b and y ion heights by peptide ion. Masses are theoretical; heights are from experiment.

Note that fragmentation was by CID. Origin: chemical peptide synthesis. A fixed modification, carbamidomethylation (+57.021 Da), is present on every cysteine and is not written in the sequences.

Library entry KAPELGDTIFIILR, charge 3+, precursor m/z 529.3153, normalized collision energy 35
175.119	3	y1
200.139	1	b2
201.147	1	y3++
257.689	4	y4++
270.163	1	b5++
288.203	15	y2
297.192	1	b3
298.674	1	b6++
331.223	50	y5++
356.187	1	b7++
387.765	3	y6++
401.287	41	y3
406.711	8	b8++
426.235	1	b4
438.289	2	y7++
463.253	39	b9++
495.803	1	y8++
514.371	37	y4
524.313	1	y9++
536.787	6	b10++
539.319	2	b5
580.856	1	y10++
593.329	17	b11++
596.340	1	b6
645.377	1	y11++
649.871	26	b12++
661.440	100	y5
693.903	1	y12++
706.413	16	b13++
711.367	2	b7
729.422	1	y13++
774.524	3	y6
812.415	19	b8
875.571	1	y7
925.499	24	b9
990.598	1	y8
1047.620	1	y9
1072.567	3	b10
1185.651	1	b11
1298.735	1	b12

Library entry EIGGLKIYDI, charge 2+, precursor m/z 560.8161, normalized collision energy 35
243.134	23	b2
247.129	92	y2
300.155	1	b3
326.189	1	y5++
356.224	2	b7++
357.177	4	b4
382.731	1	y6++
410.192	39	y3
411.242	8	y7++
439.753	19	y8++
470.261	15	b5
495.269	33	b9++
523.276	22	y4
598.356	7	b6
651.371	72	y5
711.440	21	b7
764.455	13	y6
821.477	8	y7
874.503	46	b8
878.498	100	y8
989.530	49	b9
991.582	1	y9

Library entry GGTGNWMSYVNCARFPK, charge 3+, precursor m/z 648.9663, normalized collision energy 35
196.121	1	y3++
216.098	2	b3
244.166	3	y2
273.119	2	b4
274.171	1	y4++
309.690	1	y5++
387.162	2	b5
389.705	2	y6++
391.234	2	y3
446.727	5	y7++
496.261	5	y8++
547.335	4	y4
573.242	5	b6
577.792	17	y9++
618.372	8	y5
621.308	37	y10++
686.829	74	y11++
704.282	2	b7
777.832	4	b14++
778.403	12	y6
779.868	100	y12++
791.314	4	b8
836.890	43	y13++
865.401	54	y14++
892.446	4	y7
899.893	7	b16++
915.924	5	y15++
944.435	1	y16++
954.377	1	b9
991.514	1	y8
1053.446	1	b10
1154.578	1	y9
1167.489	1	b11
1241.609	1	y10

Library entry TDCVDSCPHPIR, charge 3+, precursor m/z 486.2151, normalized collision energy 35
175.119	2	y1
193.132	1	y3++
217.082	15	b2
261.661	3	y4++
288.203	1	y2
310.187	5	y5++
377.113	10	b3
385.256	20	y3
390.203	4	y6++
433.719	31	y7++
476.181	9	b4
491.232	26	y8++
522.315	2	y4
536.695	1	b9++
540.766	80	y9++
585.221	1	b10++
591.208	5	b5
619.367	16	y5
620.782	100	y10++
678.240	13	b6
678.295	13	y11++
779.398	1	y6
838.271	1	b7
866.430	1	y7
981.457	1	y8
1080.526	1	y9

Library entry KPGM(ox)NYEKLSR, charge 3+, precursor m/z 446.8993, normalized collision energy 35
131.579	1	y2++
142.092	1	b3++
175.119	2	y1
188.121	1	y3++
226.155	2	b2
252.169	3	y4++
262.151	5	y2
272.631	1	b5++
283.176	1	b3
316.690	1	y5++
354.163	1	b6++
375.235	17	y3
398.222	3	y6++
418.684	1	b7++
430.212	2	b4
455.243	1	y7++
482.731	1	b8++
503.330	13	y4
528.761	5	y8++
539.273	3	b9++
544.255	2	b5
557.271	20	y9++
582.790	2	b10++
605.798	100	y10++
632.373	5	y5
707.318	1	b6
795.436	1	y6
836.361	4	b7
909.479	1	y7
964.456	1	b8
1056.514	1	y8
1077.540	1	b9
1113.536	1	y9

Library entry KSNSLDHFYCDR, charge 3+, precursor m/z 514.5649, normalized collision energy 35
165.592	1	b3++
175.119	7	y1
209.108	1	b4++
216.134	1	b2
225.592	1	y3++
265.650	1	b5++
290.146	1	y2
307.124	1	y4++
323.164	1	b6++
330.177	1	b3
380.658	6	y5++
391.693	12	b7++
417.209	1	b4
449.187	15	y6++
450.177	17	y3
465.227	10	b8++
506.701	3	y7++
530.293	1	b5
563.243	2	y8++
606.759	3	y9++
613.240	34	y4
626.774	1	b10++
645.320	10	b6
663.780	17	y10++
684.288	9	b11++
707.296	100	y11++
760.308	23	y5
782.379	9	b7
897.367	2	y6
929.448	1	b8
1012.394	1	y7
1092.511	1	b9
1125.478	1	y8
1212.510	1	y9

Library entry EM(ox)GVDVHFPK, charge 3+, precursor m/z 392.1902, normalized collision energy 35
147.113	4	y1
196.121	2	y3++
244.166	1	y2
264.650	1	y4++
277.085	1	b2
314.184	51	y5++
371.698	93	y6++
392.668	1	b7++
421.232	6	y7++
433.175	1	b4
449.743	100	y8++
466.203	1	b8++
514.729	1	b9++
523.260	4	y9++
528.293	1	y4
548.202	7	b5
627.361	1	y5
647.271	1	b6
742.388	1	y6
784.329	1	b7

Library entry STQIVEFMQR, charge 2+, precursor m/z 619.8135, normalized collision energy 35
175.119	3	y1
189.087	3	b2
303.178	19	y2
317.146	19	b3
405.202	4	y6++
430.230	45	b4
434.218	36	y3
525.774	66	y8++
529.298	47	b5
576.298	35	y9++
581.286	59	y4
658.341	23	b6
710.329	95	y5
805.409	20	b7
809.397	100	y6
922.482	38	y7
936.450	21	b8
1050.540	3	y8
1064.508	13	b9

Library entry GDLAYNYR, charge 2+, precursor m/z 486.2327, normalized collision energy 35
173.056	1	b2
175.119	2	y1
286.140	21	b3
308.148	1	y4++
338.182	7	y2
343.666	1	y5++
357.177	35	b4
400.208	35	y6++
452.225	25	y3
457.722	1	y7++
520.240	14	b5
615.289	100	y4
634.283	3	b6
686.326	45	y5
797.346	1	b7
799.410	4	y6
914.437	1	y7

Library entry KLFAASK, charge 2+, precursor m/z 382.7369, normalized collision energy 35
147.113	10	y1
234.145	9	y2
242.186	9	b2
262.147	3	y5++
266.168	29	b5++
305.182	12	y3
309.684	9	b6++
318.689	3	y6++
376.219	21	y4
389.255	1	b3
460.292	3	b4
523.287	78	y5
531.329	20	b5
618.361	12	b6
636.372	100	y6

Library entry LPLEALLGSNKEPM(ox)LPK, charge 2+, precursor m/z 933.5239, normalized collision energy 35
324.228	2	b3
357.250	6	y3
453.271	7	b4
504.285	3	y4
524.308	27	b5
530.279	1	y9++
601.338	86	y5
615.332	5	y11++
633.359	2	b12++
637.392	52	b6
707.392	8	y13++
730.380	16	y6
750.476	31	b7
755.403	12	b14++
771.913	14	y14++
807.497	12	b8
811.945	12	b15++
828.455	11	y15++
858.475	21	y7
860.471	13	b16++
876.982	19	y16++
894.529	11	b9
972.518	17	y8
1008.572	9	b10
1059.550	23	y9
1116.572	100	y10
1136.667	18	b11
1229.656	42	y11
1265.710	100	b12
1342.740	14	y12
1362.763	5	b13
1413.777	9	y13
1509.798	10	b14
1542.820	6	y14
1622.882	42	b15
1655.904	2	y15
1719.935	2	b16
1752.956	1	y16

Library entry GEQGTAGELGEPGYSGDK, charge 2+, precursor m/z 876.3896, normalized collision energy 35
262.140	1	y2
315.130	1	b3
319.161	1	y3
372.151	1	b4
406.193	5	y4
455.201	2	y9++
473.199	3	b5
544.236	5	b6
569.257	3	y5
576.264	1	y11++
601.258	3	b7
626.278	2	y6
640.294	2	y13++
690.818	1	y14++
719.328	5	y15++
723.331	100	y7
730.300	8	b8
783.358	17	y16++
843.384	22	b9
847.879	2	y17++
852.373	12	y8
900.406	6	b10
909.395	42	y9
1022.479	26	y10
1029.448	51	b11
1126.501	2	b12
1151.521	7	y11
1183.523	1	b13
1208.543	31	y12
1279.580	15	y13
1346.586	10	b14
1380.628	3	y14
1433.618	3	b15
1437.649	6	y15
1605.666	3	b17

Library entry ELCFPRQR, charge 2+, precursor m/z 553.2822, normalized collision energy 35
175.119	5	y1
243.134	2	b2
278.669	3	y4++
303.178	6	y2
352.204	7	y5++
402.197	1	b6++
403.165	7	b3
432.219	14	y6++
459.279	2	y3
466.226	1	b7++
488.761	100	y7++
556.331	1	y4
647.286	1	b5
703.400	5	y5
803.387	8	b6
863.430	3	y6
931.445	13	b7
976.515	1	y7

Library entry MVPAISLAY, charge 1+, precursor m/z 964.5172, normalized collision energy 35
328.169	1	b3
366.202	1	y3
399.206	2	b4
453.234	1	y4
512.290	13	b5
566.318	3	y5
599.322	8	b6
637.356	1	y6
712.406	29	b7
734.408	73	y7
783.443	100	b8
833.477	1	y8